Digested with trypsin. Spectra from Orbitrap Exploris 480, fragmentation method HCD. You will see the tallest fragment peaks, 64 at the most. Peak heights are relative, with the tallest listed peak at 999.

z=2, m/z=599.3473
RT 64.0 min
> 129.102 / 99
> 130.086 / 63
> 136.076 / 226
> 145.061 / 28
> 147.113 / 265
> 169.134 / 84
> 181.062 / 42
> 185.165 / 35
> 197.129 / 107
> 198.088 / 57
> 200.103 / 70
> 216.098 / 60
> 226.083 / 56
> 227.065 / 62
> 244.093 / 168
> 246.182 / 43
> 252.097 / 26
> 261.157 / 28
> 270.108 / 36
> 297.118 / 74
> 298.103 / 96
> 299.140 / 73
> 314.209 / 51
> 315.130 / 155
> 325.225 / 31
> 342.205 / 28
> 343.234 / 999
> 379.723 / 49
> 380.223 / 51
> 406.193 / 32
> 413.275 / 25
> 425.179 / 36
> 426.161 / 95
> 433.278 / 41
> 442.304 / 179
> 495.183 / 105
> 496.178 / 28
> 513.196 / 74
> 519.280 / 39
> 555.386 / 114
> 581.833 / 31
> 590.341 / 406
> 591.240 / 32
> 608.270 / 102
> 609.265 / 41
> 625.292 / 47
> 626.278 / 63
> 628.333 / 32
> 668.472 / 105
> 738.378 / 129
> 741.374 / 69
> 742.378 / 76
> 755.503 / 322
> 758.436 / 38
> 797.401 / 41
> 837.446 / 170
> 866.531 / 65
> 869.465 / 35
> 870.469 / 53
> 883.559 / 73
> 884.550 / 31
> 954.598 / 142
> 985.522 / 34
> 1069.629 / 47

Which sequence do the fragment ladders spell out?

The uncharged mass of the precursor at m/z 599.3473 (2+) is 1196.680 Da.

y series (read from the C-terminus; start 19.018, water plus a proton):
y1 147.113: +128.095 = K
y2 246.182: +99.069 = V
y3 343.234: +97.052 = P
y4 442.304: +99.070 = V
y5 555.386: +113.082 = L/I
y6 668.472: +113.086 = L/I
y7 755.503: +87.031 = S
y8 883.559: +128.056 = Q
y9 954.598: +71.039 = A
y10 1069.629: +115.031 = D
Final y -> MH+: 128.06 = Q

b ladder from the N-terminus, baseline proton = 1.007:
b2 244.093: +243.086 = tentatively D + Q, or E + N, or G + W, order unknown
b3 315.130: +71.037 = A

Peptide match QDAQSLLVPVK; calc. mass 1196.676 Da. Note that the steps do not separate L from I.

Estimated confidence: very strong
Peak assignments: {"129.10": "y1-18", "130.09": "y1-17", "147.11": "y1", "169.13": "internal-VP-28", "197.13": "internal-VP", "200.10": "internal-AQ", "216.10": "a2", "226.08": "b2-18", "227.07": "b2-17", "244.09": "b2", "246.18": "y2", "297.12": "b3-18", "298.10": "b3-17", "314.21": "internal-SLL", "315.13": "b3", "325.23": "y3-18", "343.23": "y3", "413.28": "internal-SLLV", "425.18": "b4-18", "426.16": "b4-17", "433.28": "y8-18^2", "442.30": "y4", "513.20": "b5-17", "555.39": "y5", "590.34": "prec-18^2", "625.29": "b6-18", "626.28": "b6-17", "668.47": "y6", "738.38": "b7-18", "755.50": "y7", "837.45": "b8-18", "866.53": "y8-17", "883.56": "y8", "954.60": "y9", "1069.63": "y10"}